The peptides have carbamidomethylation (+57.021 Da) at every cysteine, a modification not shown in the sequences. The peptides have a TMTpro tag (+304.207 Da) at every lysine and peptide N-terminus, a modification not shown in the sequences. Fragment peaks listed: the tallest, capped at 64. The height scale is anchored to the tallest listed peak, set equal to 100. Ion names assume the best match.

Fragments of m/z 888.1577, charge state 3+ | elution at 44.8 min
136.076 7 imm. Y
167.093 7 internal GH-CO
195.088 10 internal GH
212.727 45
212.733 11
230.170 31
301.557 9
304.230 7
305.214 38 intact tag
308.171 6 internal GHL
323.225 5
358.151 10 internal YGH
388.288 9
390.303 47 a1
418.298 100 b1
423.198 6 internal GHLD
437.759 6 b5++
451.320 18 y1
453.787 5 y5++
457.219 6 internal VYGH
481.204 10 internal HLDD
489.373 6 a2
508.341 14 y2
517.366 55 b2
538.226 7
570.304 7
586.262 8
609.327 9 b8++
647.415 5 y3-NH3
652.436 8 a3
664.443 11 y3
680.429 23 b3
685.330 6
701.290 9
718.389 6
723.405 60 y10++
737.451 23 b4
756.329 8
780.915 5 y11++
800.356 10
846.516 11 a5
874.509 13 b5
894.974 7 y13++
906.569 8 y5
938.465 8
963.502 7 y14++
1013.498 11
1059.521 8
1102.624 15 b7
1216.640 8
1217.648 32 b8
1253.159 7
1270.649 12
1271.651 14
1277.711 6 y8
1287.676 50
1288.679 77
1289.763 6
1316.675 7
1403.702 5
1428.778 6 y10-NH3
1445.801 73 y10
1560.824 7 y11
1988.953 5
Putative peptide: IVYGHLDDPANQEIERGK [probable, 90%]
Mods: only the fixed ones
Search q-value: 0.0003
Source protein: Aconitate hydratase, mitochondrial (Aco2, Q9ER34)
Location: 69-86
Observed mass: 2661.451 Da
Stretches of unproven order: L6-D7, P9-A10, N11-E13, I14-E15

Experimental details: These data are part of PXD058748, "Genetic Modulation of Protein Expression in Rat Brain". Sample: Rattus norvegicus. Experimental condition: material: whole brain. Cleaved with trypsin. The spectra come from Orbitrap Fusion, and fragmentation was by HCD.